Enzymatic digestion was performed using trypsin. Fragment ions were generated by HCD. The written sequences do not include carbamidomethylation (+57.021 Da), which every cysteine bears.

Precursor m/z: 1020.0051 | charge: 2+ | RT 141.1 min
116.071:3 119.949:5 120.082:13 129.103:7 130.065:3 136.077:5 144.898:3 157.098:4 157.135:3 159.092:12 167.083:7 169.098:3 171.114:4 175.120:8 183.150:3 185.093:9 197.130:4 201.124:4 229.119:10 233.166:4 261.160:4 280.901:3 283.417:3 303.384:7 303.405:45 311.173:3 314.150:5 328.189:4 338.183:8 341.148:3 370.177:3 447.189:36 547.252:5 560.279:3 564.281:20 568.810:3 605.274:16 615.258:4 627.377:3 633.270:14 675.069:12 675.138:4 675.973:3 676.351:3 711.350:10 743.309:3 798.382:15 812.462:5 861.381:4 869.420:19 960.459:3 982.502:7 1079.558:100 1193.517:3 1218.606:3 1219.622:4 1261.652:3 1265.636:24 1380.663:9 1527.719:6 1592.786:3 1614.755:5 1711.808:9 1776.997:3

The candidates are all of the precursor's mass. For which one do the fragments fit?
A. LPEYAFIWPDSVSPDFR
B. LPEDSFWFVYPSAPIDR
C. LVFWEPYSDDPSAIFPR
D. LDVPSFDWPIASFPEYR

Answer: D
In terms of matched b and y ions, the counts are 1 for A, 1 for B, 1 for C and 16 for D.

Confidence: almost certain
Labelled peaks: 175.120 y1, 338.183 y2, 564.281 y4, 711.350 y5, 798.382 y6, 869.420 y7, 982.502 y8, 1079.558 y9, 1265.636 y10, 1380.663 y11, 1527.719 y12, 1614.755 y13, 1711.808 y14, 229.119 b2, 328.189 b3, 960.459 b8, 547.252 y4-17, 201.124 a2, 157.098 int PS-28, 167.083 int PS-18, 185.093 int PS, 197.130 int VP, 447.189 int PSFD, 633.270 int PSFDW, 120.082 imm(F), 136.077 imm(Y), 159.092 imm(W)